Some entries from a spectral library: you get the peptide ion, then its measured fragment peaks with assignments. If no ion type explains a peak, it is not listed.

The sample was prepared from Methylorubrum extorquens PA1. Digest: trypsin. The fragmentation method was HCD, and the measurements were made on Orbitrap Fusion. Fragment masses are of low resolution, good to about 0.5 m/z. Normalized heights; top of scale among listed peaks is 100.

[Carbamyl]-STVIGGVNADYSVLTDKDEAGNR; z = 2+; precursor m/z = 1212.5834
> 214.10 | 35.3 (b2-H2O)
> 331.03 | 100.0 (b3)
> 346.22 | 10.2 (y3)
> 417.21 | 22.0 (y4)
> 444.20 | 38.4 (b4)
> 501.19 | 14.9 (b5)
> 540.34 | 10.0 (b6-H2O)
> 546.33 | 25.1 (y5)
> 558.23 | 46.5 (b6)
> 657.43 | 19.2 (b7)
> 789.49 | 34.4 (y7)
> 790.66 | 14.2 (y7+i)
> 842.59 | 13.0 (b9)
> 884.46 | 37.4 (y16²⁺)
> 904.46 | 24.3 (y8)
> 991.28 | 61.0 (y19²⁺)
> 1005.54 | 32.4 (y9)
> 1047.59 | 58.2 (y20²⁺)
> 1118.64 | 41.5 (y10)
> 1147.62 | 24.0 (y22²⁺)
> 1203.96 | 79.7 (prec-H2O²⁺)
> 1217.66 | 13.8 (y11)
> 1218.68 | 11.4 (y11+i)
> 1304.71 | 25.6 (y12)
> 1467.78 | 27.7 (y13)
> 1582.71 | 11.2 (y14)
Match confidence: high